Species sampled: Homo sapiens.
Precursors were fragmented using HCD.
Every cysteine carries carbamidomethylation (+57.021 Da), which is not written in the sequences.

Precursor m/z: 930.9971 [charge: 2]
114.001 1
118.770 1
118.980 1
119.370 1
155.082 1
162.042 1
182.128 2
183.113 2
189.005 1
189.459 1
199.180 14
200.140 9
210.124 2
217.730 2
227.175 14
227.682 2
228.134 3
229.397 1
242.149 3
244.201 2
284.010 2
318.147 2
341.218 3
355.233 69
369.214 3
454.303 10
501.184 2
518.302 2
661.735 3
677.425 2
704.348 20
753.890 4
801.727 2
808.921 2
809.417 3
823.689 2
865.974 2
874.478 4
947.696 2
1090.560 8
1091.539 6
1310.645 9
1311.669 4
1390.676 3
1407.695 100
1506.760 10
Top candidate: LLQVPGYSENLELMVR
Match confidence: 90%
Calculated monoisotopic mass: 1859.9815 Da
Precursor mass error: -1.0 ppm
Share of listed intensity explained: 82%
Bond coverage: 6 of 15
Species: Homo sapiens
Precursor neutral mass: 1859.980 Da
Order not fixed by the main ion series: G6-Y7, S8-E9, N10-R16
Fragment annotation:
1407.695  y12
355.233  b3
704.348  y12²⁺
227.175  b2
199.180  a2
1506.760  y13
454.303  b4
1310.645  y11
200.140  internal-QV-CO
1090.560  y9
753.890  y13²⁺
874.478  y7
228.134  internal-QV
341.218  internal-LQV
242.149  internal-LQ
1390.676  y12-NH3
155.082  internal-PG